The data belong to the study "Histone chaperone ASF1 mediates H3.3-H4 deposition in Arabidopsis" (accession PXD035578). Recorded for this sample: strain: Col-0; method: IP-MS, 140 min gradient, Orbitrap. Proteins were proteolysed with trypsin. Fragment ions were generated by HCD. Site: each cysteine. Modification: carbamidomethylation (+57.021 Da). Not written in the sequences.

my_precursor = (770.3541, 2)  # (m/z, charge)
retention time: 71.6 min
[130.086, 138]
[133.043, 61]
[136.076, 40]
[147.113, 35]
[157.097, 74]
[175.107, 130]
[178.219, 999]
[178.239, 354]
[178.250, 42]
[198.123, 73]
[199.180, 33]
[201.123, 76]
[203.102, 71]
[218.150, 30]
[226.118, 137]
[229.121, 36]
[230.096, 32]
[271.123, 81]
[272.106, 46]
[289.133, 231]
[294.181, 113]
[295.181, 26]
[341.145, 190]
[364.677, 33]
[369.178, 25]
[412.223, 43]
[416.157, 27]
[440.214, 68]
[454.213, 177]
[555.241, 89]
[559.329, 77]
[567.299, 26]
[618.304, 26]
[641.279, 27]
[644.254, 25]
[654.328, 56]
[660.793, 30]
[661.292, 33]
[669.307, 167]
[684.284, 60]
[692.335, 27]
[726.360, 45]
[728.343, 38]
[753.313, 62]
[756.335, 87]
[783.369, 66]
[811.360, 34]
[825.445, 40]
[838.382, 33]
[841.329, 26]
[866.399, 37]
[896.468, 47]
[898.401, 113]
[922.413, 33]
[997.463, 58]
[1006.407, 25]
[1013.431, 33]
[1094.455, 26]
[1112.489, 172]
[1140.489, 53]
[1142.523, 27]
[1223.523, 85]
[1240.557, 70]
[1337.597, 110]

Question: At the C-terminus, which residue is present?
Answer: Phenylalanine, written F.

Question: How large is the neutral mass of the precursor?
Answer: 1538.694 Da, obtained as 2 × (m/z − 1.00728).

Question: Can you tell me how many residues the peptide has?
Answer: Peptide length = 13 residues.

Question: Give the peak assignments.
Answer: imm. C(cam) = 133.043 | a2 = 175.107 | b2 = 203.102 | y2 = 294.181 | internal PQD = 341.145 | internal PQDV = 440.214 | y3 = 454.213 | internal PQDVD = 555.241 | y4 = 567.299 | y5 = 654.328 | y11-NH3²⁺ = 660.793 | y11-NH3²⁺ iso1 = 661.292 | y11²⁺ = 669.307 | internal PQDVDE = 684.284 | y6 = 783.369 | y7 = 898.401 | y8 = 997.463 | y9 = 1112.489 | y10-NH3 = 1223.523 | y10 = 1240.557 | y11 = 1337.597

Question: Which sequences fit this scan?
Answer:
  TTPQDVDESICKF: near certain

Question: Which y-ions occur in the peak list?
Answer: y2, y3, y4, y5, y6, y7, y8, y9, y10 and y11.

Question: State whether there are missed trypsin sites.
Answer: Number missed: 1, directly after K12.

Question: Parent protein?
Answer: Small ribosomal subunit protein uS15z (RPS13A, P59223), residues 28 to 40.